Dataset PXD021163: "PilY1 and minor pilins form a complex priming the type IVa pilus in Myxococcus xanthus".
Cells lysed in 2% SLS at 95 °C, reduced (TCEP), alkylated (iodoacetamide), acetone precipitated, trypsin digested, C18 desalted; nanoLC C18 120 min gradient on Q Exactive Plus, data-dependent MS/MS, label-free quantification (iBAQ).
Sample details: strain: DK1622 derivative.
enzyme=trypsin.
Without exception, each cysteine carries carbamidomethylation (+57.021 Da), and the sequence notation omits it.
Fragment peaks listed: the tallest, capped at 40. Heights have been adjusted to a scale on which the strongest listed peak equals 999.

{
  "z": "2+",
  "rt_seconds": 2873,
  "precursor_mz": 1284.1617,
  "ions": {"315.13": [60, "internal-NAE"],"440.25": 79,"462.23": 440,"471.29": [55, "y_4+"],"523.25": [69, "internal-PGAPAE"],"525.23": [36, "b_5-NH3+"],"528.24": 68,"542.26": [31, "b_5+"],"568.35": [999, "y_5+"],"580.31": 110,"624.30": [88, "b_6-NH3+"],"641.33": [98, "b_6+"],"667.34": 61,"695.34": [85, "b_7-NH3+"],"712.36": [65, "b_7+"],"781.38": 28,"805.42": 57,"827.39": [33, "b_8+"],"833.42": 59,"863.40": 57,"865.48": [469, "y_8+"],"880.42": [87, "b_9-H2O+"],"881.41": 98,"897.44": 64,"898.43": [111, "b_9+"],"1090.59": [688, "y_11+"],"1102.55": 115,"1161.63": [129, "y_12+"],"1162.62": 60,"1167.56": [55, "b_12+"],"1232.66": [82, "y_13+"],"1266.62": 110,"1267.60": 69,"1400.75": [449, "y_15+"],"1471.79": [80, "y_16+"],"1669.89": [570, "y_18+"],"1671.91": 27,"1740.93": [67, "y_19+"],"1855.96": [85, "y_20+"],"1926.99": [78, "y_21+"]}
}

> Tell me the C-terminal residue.
Lysine, i.e. K.

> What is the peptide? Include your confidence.
LNAENVAN[Deamidated]APTAPAAAPGAPAEPPVQK 0.99

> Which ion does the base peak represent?
The peak at m/z 568.35 is assigned to y_5+, which represents the last 5 residues (PPVQK), charge 1+.